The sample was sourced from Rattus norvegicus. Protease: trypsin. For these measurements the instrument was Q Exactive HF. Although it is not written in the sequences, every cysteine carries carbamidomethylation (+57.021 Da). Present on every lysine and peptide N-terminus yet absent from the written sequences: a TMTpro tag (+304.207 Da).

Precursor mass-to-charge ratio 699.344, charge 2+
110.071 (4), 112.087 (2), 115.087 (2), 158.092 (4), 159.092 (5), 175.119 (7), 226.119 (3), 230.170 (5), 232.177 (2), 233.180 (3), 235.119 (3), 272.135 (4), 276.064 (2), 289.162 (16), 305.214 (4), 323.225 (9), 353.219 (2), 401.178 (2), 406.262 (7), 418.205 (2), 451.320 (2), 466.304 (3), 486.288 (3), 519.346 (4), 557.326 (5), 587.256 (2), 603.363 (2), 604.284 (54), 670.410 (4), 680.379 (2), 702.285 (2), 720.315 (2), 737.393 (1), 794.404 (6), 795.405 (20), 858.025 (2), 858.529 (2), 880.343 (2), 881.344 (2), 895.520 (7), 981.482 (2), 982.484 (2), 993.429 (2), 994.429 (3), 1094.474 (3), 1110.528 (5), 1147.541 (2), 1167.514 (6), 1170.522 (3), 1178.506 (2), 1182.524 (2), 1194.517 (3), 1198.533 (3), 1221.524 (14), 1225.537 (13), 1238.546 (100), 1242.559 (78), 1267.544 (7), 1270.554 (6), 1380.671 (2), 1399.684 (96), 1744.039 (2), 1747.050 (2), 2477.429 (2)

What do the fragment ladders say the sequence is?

Precursor at m/z 699.344 and 2+, hence neutral mass 1396.673 Da.

Here is the y series, read from the C-terminus and starting from water plus a proton (19.018):
y1 175.119: +156.101 = R
y? 289.162: +114.043 = a gap consistent with N, or G + G
y? 418.205: +129.043 = E
y? 604.284: +186.079 = W
From the final y ion to the whole peptide (MH+): 793.40 = residues left unassigned

b series, N-terminal residue first, counted from a proton (1.007):
b1 406.262: +405.255 = T with the terminal +304.21
b2 519.346: +113.084 = L/I
b4 794.404: +275.058 = possibly C(+57.02) + D

Reading, N- to C-terminus: TL(275.058 Da)WE(114.043 Da)R (unresolved stretches are given as masses). Each L may be isoleucine.

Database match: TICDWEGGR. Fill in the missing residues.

275.058 Da is C[+57.0215]D, whose residues add up to 275.058.
114.043 Da is GG, whose residues add up to 114.043.
Total: 1396.673 Da calculated, 1396.673 Da from the precursor.

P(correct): 0.99
Assigned peaks: 175.119 (y1); 289.162 (y3); 418.205 (y4); 604.284 (y5); 406.262 (b1); 519.346 (b2); 794.404 (b4); 158.092 (y1-17); 272.135 (y3-17); 401.178 (y4-17); 587.256 (y5-17); 702.285 (y6-17); 112.087 (imm(R-17)); 159.092 (imm(W)); 305.214 (cleaved tag)